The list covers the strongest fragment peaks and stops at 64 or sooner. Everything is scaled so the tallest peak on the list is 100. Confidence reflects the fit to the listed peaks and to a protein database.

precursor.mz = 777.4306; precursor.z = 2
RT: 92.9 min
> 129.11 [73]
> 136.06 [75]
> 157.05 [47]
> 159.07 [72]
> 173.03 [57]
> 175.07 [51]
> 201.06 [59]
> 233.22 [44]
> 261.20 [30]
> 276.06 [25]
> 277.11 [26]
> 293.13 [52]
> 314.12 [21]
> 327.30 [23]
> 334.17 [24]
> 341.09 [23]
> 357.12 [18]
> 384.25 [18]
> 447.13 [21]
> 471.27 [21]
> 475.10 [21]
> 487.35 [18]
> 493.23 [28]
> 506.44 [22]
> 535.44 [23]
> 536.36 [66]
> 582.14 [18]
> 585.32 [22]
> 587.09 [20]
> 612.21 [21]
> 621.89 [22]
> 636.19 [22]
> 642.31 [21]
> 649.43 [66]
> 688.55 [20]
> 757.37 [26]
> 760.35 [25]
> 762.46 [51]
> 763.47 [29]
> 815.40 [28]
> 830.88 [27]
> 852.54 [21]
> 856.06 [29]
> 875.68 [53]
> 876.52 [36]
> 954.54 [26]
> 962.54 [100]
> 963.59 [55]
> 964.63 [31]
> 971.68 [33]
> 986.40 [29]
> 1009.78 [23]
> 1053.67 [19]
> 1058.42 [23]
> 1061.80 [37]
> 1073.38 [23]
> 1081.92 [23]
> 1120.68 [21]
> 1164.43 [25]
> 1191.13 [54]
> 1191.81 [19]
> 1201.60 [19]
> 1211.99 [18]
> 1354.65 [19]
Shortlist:
- SLYEVSLLLPTYR (confidence 99%)
Error: -2.2 ppm
Share of listed intensity explained: 39%
Backbone bonds with an ion: 8 of 12
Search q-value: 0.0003
From protein: FAT atypical cadherin 1 (Fat1, A0A1L1SQU7)
Location: 1907-1919
Organism: Mus musculus
Precursor neutral mass: 1552.847 Da
Residues whose order the peaks leave open: S1-L2, Y3-E4, P10-Y12
Fragment assignments: 962.54 -> y8 | 136.06 -> immonium Y | 536.36 -> y4 | 649.43 -> y5 | 201.06 -> b2 | 173.03 -> a2 | 963.59 -> y8 13C | 875.68 -> y7 | 762.46 -> y6 | 175.07 -> y1 | 157.05 -> y1-H2O | 1061.80 -> y9 | 876.52 -> y7 13C | 763.47 -> y6 13C | 493.23 -> b4 | 475.10 -> b4-H2O

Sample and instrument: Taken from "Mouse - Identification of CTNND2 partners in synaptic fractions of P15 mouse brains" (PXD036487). The sample was prepared from Mus musculus. The peptides come from proteins digested with trypsin. The measurements used Orbitrap Fusion as the mass spectrometer and HCD for fragmentation. MS2 resolution: low (0.5 m/z tolerance).